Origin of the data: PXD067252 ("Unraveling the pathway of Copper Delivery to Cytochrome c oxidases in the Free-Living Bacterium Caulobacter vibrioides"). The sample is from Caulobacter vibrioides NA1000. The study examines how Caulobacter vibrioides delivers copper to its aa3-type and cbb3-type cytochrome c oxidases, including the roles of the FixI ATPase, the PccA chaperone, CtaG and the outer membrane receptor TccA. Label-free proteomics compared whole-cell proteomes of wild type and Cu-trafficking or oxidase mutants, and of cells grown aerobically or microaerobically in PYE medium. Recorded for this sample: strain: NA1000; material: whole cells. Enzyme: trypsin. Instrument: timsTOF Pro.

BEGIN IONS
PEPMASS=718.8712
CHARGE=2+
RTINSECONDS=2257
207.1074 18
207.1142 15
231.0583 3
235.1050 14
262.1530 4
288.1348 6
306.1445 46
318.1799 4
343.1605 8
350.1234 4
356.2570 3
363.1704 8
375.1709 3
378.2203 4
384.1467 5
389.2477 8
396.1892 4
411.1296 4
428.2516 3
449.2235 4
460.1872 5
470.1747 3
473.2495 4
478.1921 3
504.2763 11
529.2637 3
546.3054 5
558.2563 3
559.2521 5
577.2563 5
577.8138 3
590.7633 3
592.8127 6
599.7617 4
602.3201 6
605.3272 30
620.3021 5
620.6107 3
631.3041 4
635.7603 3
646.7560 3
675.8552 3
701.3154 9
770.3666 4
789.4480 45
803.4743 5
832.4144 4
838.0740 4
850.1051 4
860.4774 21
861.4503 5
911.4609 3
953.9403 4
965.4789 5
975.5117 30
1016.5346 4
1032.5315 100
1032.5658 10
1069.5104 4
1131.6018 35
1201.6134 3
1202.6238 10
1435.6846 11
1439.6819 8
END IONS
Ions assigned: 207.1142 [a2], 235.1050 [b2], 288.1348 [b3-18], 306.1445 [b3], 318.1799 [internal FAV], 343.1605 [internal AVGD], 389.2477 [y3], 504.2763 [y4], 559.2521 [b6-18], 577.2563 [b6], 592.8127 [y12-18^2+], 605.3272 [y5], 701.3154 [b8-18], 789.4480 [y7], 832.4144 [b9], 860.4774 [y8], 975.5117 [y9], 1032.5315 [y10], 1131.6018 [y11], 1202.6238 [y12]
Peptide candidates:
  SFAVGDAALTDTIR | 99%
Modified residues: none; Calculated monoisotopic mass: 1435.7307 Da; Error: -2.0 ppm; Intensity explained: 67%; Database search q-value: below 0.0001; From protein: Vanillate demethylase oxygenase subunit A vanA (vanA, A0A0H3CAL1); Organism: Caulobacter vibrioides; Residues the ladder does not order: S1-F2, A8-L9, T12-R14